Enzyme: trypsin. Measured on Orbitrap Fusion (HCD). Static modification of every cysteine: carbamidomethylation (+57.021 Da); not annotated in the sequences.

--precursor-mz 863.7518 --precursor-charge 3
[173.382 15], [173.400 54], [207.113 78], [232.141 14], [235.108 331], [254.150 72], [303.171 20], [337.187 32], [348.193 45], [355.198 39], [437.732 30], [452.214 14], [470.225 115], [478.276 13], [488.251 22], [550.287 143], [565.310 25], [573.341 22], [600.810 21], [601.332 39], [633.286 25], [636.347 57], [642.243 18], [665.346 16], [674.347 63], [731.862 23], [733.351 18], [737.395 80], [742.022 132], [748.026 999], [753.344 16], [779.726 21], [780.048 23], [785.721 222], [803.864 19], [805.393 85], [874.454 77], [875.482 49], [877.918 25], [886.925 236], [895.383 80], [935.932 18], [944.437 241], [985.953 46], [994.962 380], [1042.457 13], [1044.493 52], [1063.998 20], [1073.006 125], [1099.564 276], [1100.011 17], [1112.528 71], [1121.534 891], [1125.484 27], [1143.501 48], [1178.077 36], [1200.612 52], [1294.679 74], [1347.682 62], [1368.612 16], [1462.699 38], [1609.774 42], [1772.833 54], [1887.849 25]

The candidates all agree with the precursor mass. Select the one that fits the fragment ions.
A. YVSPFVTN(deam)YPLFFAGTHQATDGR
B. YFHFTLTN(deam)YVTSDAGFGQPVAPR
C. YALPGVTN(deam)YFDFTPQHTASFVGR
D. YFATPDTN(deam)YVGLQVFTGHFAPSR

It is C, YALPGVTN(deam)YFDFTPQHTASFVGR.

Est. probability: 0.99
Fragment assignments: 207.113 (a2), 232.141 (y2), 235.108 (b2), 254.150 (internal-PGV), 348.193 (b3), 355.198 (internal-PGVT), 437.732 (y8²⁺), 470.225 (internal-PGVTN(deam)), 478.276 (y4), 550.287 (y10²⁺), 565.310 (y5), 573.341 (a6), 600.810 (y11²⁺), 601.332 (b6), 633.286 (internal-PGVTN(deam)Y), 636.347 (y6), 674.347 (y12²⁺), 731.862 (y13²⁺), 737.395 (y7), 748.026 (y20³⁺), 785.721 (y21³⁺), 805.393 (y14²⁺), 874.454 (y8), 877.918 (y15-H2O²⁺), 886.925 (y15²⁺), 935.932 (y16-NH3²⁺), 944.437 (y16²⁺), 985.953 (y17-H2O²⁺), 994.962 (y17²⁺), 1044.493 (y18²⁺), 1063.998 (y19-H2O²⁺), 1073.006 (y19²⁺), 1099.564 (y10), 1112.528 (y20-H2O²⁺), 1121.534 (y20²⁺), 1178.077 (y21²⁺), 1200.612 (y11), 1347.682 (y12), 1462.699 (y13), 1609.774 (y14), 1772.833 (y15)